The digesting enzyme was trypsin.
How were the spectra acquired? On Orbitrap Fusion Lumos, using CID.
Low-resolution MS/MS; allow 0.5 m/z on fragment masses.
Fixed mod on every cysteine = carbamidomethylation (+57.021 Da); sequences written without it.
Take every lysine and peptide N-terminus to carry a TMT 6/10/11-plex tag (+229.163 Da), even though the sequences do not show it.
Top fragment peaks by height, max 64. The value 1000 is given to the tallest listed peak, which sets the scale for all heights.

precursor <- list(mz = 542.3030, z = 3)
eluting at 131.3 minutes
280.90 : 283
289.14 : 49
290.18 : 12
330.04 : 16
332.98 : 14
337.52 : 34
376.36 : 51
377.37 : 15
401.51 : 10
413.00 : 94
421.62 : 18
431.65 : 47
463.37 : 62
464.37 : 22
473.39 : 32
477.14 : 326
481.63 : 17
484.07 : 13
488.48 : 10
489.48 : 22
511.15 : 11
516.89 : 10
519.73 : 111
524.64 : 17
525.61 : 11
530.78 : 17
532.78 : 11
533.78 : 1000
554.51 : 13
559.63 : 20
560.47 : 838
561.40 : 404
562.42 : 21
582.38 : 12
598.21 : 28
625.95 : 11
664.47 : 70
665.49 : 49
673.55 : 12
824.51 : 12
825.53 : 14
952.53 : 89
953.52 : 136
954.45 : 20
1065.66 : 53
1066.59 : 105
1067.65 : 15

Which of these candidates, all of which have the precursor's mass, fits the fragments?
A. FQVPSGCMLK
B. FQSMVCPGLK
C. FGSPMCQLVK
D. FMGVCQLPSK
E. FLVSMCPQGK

Choice D (FMGVCQLPSK).

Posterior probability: 99%
Labelled peaks: 376.36 = y1 | 463.37 = y2 | 560.47 = y3 | 280.90 = y3++ | 337.52 = y4++ | 664.47 = b4 | 824.51 = b5 | 413.00 = b5++ | 952.53 = b6 | 477.14 = b6++ | 1065.66 = b7 | 464.37 = y2 isotope | 561.40 = y3 isotope